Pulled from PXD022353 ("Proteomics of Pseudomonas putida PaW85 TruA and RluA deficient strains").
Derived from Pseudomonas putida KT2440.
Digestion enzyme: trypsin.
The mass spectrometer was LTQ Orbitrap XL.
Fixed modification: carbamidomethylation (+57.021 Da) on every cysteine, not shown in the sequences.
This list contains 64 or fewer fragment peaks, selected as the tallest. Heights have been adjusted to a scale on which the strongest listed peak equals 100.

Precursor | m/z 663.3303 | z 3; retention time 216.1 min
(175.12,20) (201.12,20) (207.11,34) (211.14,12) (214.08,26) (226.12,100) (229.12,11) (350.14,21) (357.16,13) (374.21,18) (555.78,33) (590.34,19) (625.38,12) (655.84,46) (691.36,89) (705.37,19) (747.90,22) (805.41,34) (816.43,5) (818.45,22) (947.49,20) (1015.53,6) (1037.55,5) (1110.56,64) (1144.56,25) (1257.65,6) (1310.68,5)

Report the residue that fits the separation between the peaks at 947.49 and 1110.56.
It works out to 163.07, which fits tyrosine (Y) (residue mass 163.06).

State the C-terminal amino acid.
R (arginine).

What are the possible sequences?
GSSFDIASIYELDKVMGR (prob. 0.99)

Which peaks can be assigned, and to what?
y12++ at 691.36; y9 at 1110.56; y11++ at 655.84; y14++ at 805.41; y9++ at 555.78; b3-H2O at 214.08; y13++ at 747.90; y7 at 818.45; int(SFD) at 350.14; y1 at 175.12; y8 at 947.49; int(SI) at 201.12; y5 at 590.34; y6 at 705.37; int(DI) at 229.12; y11 at 1310.68

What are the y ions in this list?
y1, y5, y6, y7, y8, y9, y11, y12, y13 and y14.

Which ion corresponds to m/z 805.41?
The signal at m/z 805.41 is annotated y14++: the last 14 residues (DIASIYELDKVMGR), charge 2+.

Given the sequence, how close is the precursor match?
Error in ppm: -1.5 (calculated m/z 663.3313).